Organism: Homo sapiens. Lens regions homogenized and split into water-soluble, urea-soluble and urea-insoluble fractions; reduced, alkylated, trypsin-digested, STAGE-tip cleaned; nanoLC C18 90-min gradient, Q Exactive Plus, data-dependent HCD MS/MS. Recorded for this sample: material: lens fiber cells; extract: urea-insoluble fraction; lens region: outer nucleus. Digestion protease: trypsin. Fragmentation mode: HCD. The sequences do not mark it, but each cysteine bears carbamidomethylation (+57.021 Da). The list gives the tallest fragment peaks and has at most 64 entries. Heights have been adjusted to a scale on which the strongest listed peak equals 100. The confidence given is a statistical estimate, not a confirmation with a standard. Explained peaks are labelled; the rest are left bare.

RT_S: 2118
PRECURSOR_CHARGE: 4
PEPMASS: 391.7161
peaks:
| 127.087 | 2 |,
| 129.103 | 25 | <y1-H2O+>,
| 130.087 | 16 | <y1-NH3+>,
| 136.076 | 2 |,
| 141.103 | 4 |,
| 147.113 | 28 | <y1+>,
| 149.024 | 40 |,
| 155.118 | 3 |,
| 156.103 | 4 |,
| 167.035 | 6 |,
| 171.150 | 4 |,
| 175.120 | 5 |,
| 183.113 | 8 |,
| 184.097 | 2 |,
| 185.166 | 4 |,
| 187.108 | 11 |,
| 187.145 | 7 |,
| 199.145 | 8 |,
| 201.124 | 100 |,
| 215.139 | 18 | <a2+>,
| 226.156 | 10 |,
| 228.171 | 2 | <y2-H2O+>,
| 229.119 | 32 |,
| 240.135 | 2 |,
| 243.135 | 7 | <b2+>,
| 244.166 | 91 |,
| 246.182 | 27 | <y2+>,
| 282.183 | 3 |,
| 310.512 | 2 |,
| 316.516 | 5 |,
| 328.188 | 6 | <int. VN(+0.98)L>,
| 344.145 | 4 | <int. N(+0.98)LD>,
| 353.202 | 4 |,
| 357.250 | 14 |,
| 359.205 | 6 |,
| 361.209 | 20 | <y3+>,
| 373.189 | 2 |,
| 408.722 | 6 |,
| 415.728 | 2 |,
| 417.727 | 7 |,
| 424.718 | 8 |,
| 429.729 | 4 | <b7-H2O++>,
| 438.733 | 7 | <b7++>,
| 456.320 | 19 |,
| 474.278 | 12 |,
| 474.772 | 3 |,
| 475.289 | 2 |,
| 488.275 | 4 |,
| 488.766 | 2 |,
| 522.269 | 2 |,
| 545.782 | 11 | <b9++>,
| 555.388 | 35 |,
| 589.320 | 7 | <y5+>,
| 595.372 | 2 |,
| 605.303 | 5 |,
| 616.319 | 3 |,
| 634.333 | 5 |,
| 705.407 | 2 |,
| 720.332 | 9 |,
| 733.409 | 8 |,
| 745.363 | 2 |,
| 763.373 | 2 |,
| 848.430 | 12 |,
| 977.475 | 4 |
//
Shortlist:
- LEKDRFSVN(+0.98)LDVK (prob. 99%)
Chemical formula: C69H114N18O23 | Theoretical neutral mass: 1562.8304 Da | Share of listed intensity explained: 25% | Backbone bonds with an ion: 7 of 12 | Neutral mass: 1562.835 Da | Stretches of unproven order: L1-E2, K3-S7